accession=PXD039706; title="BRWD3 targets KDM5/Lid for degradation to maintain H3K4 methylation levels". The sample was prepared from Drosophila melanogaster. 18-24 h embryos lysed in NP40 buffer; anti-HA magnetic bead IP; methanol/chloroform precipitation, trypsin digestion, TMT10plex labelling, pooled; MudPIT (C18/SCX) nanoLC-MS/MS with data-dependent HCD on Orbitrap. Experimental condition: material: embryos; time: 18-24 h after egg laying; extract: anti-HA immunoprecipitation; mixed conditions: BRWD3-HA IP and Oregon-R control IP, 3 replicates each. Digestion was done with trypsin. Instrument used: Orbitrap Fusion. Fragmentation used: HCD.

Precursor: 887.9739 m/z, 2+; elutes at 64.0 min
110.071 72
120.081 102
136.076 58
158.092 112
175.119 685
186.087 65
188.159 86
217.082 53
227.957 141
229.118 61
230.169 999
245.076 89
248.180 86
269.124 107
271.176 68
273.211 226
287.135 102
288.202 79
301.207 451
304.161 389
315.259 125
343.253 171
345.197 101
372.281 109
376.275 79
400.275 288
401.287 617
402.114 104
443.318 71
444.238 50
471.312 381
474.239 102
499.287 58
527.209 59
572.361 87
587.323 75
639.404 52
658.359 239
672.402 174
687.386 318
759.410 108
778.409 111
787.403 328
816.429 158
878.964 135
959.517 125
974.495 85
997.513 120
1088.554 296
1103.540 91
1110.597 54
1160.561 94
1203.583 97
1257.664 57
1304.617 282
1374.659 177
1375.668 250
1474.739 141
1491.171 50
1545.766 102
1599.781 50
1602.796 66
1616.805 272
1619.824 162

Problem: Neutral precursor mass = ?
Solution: Take the m/z, subtract 1.00728, multiply what remains by 2, and you get 1773.933 Da.

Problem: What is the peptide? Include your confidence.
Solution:
- (tmt)-AVATDEASEGVDLLR (confident)

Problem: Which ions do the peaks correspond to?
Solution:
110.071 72 unknown
120.081 102 unknown
136.076 58 unknown
158.092 112 y1-NH3
175.119 685 y1
186.087 65 unknown
188.159 86 unknown
217.082 53 int TD
227.957 141 unknown
229.118 61 int DL
230.169 999 intact tag
245.076 89 int DE
248.180 86 unknown
269.124 107 unknown
271.176 68 y2-NH3
273.211 226 a1
287.135 102 unknown
288.202 79 y2
301.207 451 b1
304.161 389 unknown
315.259 125 unknown
343.253 171 unknown
345.197 101 unknown
372.281 109 a2
376.275 79 unknown
400.275 288 b2
401.287 617 y3
402.114 104 unknown
443.318 71 a3
444.238 50 unknown
471.312 381 b3
474.239 102 unknown
499.287 58 y4-NH3
527.209 59 unknown
572.361 87 b4
587.323 75 unknown
639.404 52 unknown
658.359 239 unknown
672.402 174 y6
687.386 318 b5
759.410 108 unknown
778.409 111 unknown
787.403 328 unknown
816.429 158 b6
878.964 135 p-H2O++
959.517 125 y9
974.495 85 b8
997.513 120 unknown
1088.554 296 y10
1103.540 91 b9
1110.597 54 unknown
1160.561 94 b10
1203.583 97 y11
1257.664 57 unknown
1304.617 282 unknown
1374.659 177 b12
1375.668 250 y13
1474.739 141 y14
1491.171 50 unknown
1545.766 102 unknown
1599.781 50 unknown
1602.796 66 unknown
1616.805 272 unknown
1619.824 162 unknown

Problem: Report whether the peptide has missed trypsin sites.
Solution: None.